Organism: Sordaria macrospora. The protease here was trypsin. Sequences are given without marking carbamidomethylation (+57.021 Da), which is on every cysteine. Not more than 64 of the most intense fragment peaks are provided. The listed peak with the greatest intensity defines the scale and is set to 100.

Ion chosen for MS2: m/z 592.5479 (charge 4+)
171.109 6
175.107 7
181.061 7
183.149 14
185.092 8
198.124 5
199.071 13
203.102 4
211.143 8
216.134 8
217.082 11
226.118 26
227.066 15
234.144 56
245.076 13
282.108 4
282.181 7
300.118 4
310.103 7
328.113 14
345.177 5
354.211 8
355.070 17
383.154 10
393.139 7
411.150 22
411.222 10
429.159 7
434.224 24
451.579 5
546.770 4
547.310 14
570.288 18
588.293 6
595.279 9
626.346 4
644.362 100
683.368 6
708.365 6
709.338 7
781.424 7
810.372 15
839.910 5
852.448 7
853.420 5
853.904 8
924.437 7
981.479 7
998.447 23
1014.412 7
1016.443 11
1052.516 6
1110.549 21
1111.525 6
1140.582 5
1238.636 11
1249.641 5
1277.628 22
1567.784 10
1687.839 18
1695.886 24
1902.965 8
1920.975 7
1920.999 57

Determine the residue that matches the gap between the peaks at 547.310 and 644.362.
The separation is 97.052, consistent with proline (P) at residue mass 97.053.

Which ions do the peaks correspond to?
| m/z | ion |
|---|---|
| 644.362 | y6 |
| 1920.999 | y17 |
| 234.144 | y2 |
| 226.118 | int(PQ) |
| 434.224 | y4 |
| 1695.886 | y15 |
| 998.447 | b9-H2O |
| 1110.549 | y10 |
| 570.288 | int(PQKTD) |
| 227.066 | b2-H2O |
| 183.149 | int(PI-CO) |
| 328.113 | b3-H2O |
| 547.310 | y5 |
| 245.076 | b2 |
| 1238.636 | y11 |
| 1016.443 | b9 |
| 217.082 | a2 |
| 411.222 | int(PIAE) |
| 1567.784 | y14 |
| 853.904 | b15-NH3²⁺ |
| 216.134 | y2-H2O |
| 185.092 | int(TT-H2O) |
| 211.143 | int(PI) |
| 354.211 | int(PQK) |
| 1902.965 | y17-H2O |
| 781.424 | y7 |
| 175.107 | int(TT-CO) |
| 282.181 | int(PIA) |
| 852.448 | y8 |
| 429.159 | b4-H2O |
| 1111.525 | b10-H2O |
| 588.293 | parent-NH3⁴⁺ |
| 708.365 | y19³⁺ |
| 683.368 | int(PQKTDL) |
| 853.420 | b15-H2O²⁺ |
| 345.177 | y3-H2O |
| 198.124 | int(PQ-CO) |
| 546.770 | y10-H2O²⁺ |
| 626.346 | y6-H2O |
| 203.102 | int(TT) |

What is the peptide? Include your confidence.
EDTTPQKTDLKEEAHPIAESK
Probability correct: 99%
Alternative assignments: n/a

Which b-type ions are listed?
b2 and b9.